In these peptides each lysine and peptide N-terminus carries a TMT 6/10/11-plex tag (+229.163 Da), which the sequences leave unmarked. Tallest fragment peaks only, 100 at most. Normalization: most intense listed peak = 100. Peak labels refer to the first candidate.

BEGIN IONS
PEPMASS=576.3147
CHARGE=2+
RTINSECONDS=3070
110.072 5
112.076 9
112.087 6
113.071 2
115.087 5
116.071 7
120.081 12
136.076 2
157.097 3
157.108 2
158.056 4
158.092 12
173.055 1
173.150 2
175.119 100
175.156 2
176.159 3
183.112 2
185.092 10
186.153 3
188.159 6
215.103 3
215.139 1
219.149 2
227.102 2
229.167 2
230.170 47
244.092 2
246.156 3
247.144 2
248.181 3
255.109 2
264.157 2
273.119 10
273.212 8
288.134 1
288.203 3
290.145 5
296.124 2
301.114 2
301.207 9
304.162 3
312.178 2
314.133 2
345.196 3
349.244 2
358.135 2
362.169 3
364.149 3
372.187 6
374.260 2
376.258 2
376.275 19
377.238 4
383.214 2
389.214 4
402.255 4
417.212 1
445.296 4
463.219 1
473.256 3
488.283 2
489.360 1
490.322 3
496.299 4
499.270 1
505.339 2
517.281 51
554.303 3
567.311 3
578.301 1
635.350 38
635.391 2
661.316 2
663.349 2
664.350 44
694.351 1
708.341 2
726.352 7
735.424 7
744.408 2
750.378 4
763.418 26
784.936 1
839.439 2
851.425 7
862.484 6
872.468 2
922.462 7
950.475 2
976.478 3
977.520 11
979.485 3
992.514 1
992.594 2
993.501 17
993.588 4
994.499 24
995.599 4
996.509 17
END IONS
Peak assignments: 112.087 (imm R-NH3); 120.081 (imm F); 157.108 (y1-H2O); 158.092 (y1-NH3); 175.119 (y1); 215.103 (int VD); 219.149 (int FV-CO); 230.170 (cleaved tag); 247.144 (int FV); 273.119 (y2-NH3); 273.212 (a1); 290.145 (y2); 301.207 (b1); 362.169 (int DFV); 364.149 (int TDF); 372.187 (y3-NH3); 374.260 (a2); 389.214 (y3); 402.255 (b2); 417.212 (y7-H2O++); 463.219 (int TDFV); 488.283 (y4); 499.270 (b3-H2O); 517.281 (b3); 567.311 (parent-H2O++); 635.350 (y5); 664.350 (b4); 735.424 (a5); 750.378 (y6); 763.418 (b5); 851.425 (y7); 862.484 (b6); 977.520 (b7)
Sequence: ATDFVVDR
Estimated probability: 99%
Other candidates: none close
Mods: only the fixed ones
Calculated mass: 1150.6185 Da
Mass error: -3.2 ppm
Intensity explained: 63%
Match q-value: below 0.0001
Protein's organism: Equus caballus
Neutral mass: 1150.615 Da

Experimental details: The sample derives from Equus caballus. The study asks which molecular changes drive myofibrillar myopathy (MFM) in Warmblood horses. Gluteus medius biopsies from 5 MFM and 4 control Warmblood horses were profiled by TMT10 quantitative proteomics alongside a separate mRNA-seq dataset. Recorded for this sample: strain: Warmblood; material: gluteus medius muscle; mixed groups: myofibrillar myopathy and control horses in one TMT10 set; extract: RIPA buffer protein extract, tryptic peptides. Digested with trypsin. Source instrument: Q Exactive HF.